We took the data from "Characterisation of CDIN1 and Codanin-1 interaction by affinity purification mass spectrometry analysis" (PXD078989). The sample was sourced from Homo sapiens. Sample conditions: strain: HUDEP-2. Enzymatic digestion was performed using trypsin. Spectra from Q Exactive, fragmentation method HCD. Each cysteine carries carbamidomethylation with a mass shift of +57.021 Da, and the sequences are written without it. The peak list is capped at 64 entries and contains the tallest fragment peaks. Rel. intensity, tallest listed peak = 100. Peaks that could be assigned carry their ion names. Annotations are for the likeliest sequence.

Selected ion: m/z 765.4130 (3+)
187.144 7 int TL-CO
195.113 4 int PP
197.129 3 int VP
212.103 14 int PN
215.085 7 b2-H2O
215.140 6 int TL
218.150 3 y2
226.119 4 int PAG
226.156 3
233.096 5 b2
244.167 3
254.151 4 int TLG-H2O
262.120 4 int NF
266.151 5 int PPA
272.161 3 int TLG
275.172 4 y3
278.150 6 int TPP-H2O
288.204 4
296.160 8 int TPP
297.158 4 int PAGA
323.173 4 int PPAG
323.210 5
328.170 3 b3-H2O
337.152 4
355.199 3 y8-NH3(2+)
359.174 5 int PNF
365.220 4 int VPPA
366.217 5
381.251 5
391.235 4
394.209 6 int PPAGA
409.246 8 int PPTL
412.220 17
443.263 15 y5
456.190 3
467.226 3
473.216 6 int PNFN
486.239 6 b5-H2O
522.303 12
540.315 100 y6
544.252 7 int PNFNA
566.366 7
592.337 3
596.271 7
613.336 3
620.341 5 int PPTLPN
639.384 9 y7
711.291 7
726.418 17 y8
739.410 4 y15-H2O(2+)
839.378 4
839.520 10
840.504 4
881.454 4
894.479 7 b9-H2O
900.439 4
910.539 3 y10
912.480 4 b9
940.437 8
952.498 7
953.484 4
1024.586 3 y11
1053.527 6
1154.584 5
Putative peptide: MTLGTPPTLPNFNALSVPPAGAK [fairly confident]
Calculated mass: 2293.2140 Da
Precursor error: +1.4 ppm
Matched intensity: 67%
Cleavages seen: 10 of 22
From protein: SCY1-like protein 2 (SCYL2, Q6P3W7)
Species: Homo sapiens
Order not shown by the fragments: M1-T2, L3-L9, P10-F12, A14-L15, P19-A20, A22-K23